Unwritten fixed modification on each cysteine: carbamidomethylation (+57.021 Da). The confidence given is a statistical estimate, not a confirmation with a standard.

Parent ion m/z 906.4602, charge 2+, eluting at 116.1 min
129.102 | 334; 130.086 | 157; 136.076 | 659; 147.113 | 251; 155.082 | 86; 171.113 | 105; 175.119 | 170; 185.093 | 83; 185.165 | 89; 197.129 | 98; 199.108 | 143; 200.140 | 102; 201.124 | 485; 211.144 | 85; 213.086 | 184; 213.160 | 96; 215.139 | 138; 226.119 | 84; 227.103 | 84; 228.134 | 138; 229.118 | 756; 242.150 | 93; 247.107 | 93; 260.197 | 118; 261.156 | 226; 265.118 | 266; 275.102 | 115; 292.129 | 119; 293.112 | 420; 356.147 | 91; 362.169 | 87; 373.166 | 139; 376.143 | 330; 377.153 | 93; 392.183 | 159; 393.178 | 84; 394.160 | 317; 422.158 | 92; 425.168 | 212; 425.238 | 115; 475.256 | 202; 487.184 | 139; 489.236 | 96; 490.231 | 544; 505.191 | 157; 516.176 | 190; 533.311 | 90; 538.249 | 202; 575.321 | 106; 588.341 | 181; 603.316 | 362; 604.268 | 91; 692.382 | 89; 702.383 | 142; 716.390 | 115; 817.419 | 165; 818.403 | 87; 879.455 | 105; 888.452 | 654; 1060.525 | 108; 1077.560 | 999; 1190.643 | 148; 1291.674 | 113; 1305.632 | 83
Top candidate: VEYETLPTYQIVDNK [99%]
Modifications: none
Molecular formula: C82H126N18O28
Theoretical neutral mass: 1810.8989 Da
Matched intensity: 52%
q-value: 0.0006
Source protein: Secreted protein (nspg-10, Q19591)
Residues: 240-254
Organism: Caenorhabditis elegans
Precursor neutral mass: 1810.906 Da
Order taken from the database: V1-E2, E4-T5, P7-T8, V12-D13
Labelled peaks: 129.102 y1-H2O | 130.086 y1-NH3 | 136.076 immonium Y | 147.113 y1 | 201.124 a2 | 229.118 b2 | 261.156 y2 | 362.169 internal PTY | 392.183 b3 | 393.178 internal TYQ | 394.160 internal YET | 422.158 internal EYE | 475.256 y4 | 490.231 internal PTYQ | 588.341 y5 | 603.316 internal PTYQI | 604.268 b5-H2O | 702.383 internal PTYQIV | 716.390 y6 | 879.455 y7 | 1060.525 y9-NH3 | 1077.560 y9 | 1190.643 y10

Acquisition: Species in the dataset: Caenorhabditis elegans and Homo sapiens. Protease: trypsin. For these measurements the instrument was Q Exactive HF and fragmentation was done by HCD.